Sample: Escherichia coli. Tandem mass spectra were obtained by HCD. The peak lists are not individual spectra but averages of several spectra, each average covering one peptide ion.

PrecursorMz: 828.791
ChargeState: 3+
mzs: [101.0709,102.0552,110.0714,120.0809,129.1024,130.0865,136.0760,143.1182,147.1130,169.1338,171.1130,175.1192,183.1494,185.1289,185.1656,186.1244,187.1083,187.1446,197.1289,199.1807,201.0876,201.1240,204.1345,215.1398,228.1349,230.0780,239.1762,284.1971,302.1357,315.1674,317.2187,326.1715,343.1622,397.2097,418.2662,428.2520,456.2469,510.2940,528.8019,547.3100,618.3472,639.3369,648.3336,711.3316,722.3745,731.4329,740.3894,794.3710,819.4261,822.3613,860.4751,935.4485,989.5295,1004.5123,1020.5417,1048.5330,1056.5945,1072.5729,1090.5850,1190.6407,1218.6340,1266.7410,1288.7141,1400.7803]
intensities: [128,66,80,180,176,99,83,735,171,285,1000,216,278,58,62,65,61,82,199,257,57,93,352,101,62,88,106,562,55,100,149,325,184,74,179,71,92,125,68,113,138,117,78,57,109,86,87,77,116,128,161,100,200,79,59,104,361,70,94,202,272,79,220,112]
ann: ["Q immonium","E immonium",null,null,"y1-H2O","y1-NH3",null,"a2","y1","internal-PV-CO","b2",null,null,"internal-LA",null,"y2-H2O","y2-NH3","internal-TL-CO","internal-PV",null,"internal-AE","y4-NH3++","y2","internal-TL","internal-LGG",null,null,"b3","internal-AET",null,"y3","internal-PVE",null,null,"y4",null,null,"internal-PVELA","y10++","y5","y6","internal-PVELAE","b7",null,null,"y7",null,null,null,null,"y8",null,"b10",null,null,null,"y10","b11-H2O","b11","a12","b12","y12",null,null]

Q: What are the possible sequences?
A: AVLLGGDILDTQPLPVELAETLGK and a sodium ion in place of a proton (+21.982 Da), position not fixed by the fragments, secure, 99%

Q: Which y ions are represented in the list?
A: y1, y2, y3, y4, y5, y6, y7, y8, y10 and y12.